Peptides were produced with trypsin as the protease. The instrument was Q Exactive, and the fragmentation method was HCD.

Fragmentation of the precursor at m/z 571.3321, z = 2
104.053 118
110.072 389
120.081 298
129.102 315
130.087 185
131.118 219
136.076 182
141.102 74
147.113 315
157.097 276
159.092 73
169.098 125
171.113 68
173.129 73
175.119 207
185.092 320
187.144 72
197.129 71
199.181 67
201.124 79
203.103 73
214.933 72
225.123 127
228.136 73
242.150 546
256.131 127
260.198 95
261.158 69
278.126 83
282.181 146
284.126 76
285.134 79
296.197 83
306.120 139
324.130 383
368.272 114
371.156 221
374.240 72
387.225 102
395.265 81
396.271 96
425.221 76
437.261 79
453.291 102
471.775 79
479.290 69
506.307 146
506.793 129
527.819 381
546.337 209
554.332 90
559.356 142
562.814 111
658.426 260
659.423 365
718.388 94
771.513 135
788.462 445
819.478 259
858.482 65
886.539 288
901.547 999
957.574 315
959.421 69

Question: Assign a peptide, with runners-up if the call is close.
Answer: SPADIVK(cam)NLK (prob. 90%)

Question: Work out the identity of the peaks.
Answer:
129.102	y1-H2O
130.087	y1-NH3
147.113	y1
157.097	a2
185.092	b2
228.136	a3
256.131	b3
260.198	y2
284.126	int PAD
371.156	b4
374.240	y3
479.290	y8 2+
527.819	y9 2+
559.356	y4
562.814	prec-NH3 2+
658.426	y5
771.513	y6
886.539	y7
957.574	y8

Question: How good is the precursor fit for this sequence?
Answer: The theoretical m/z is 571.3324, which gives an error of -0.5 ppm.

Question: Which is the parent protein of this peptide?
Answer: Calcium-binding protein 39 (CAB39, Q9Y376, Homo sapiens), residues 11 to 20; number of other genes with the same peptide: 4.

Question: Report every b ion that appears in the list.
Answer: b2, b3 and b4.

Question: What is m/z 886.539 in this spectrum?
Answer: m/z 886.539, ion y7, the last 7 residues (DIVKNLK), charge 1+.